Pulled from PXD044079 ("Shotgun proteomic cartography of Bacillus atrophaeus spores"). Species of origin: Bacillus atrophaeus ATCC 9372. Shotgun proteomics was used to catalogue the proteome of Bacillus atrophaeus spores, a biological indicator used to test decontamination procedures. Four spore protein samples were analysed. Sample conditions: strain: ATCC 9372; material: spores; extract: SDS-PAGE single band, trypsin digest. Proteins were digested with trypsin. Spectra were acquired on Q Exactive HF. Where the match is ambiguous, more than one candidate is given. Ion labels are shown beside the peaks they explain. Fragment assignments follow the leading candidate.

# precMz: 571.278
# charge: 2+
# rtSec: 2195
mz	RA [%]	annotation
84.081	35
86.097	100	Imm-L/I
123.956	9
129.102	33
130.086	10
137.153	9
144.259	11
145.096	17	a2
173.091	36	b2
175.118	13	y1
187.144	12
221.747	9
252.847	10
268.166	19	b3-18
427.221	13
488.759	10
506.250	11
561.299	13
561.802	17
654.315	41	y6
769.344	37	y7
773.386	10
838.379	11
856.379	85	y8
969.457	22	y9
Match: ATISDGTYSAR
Estimated probability: 99%
Mods: none; Formula: C47H76N14O19; Theoretical neutral mass: 1140.5411 Da; Share of listed intensity explained: 62%; Backbone bonds with an ion: 5 of 10; Taxon: Bacillus atrophaeus; Observed mass: 1140.541 Da; Residues whose order the peaks leave open: A1-T2, G6-A10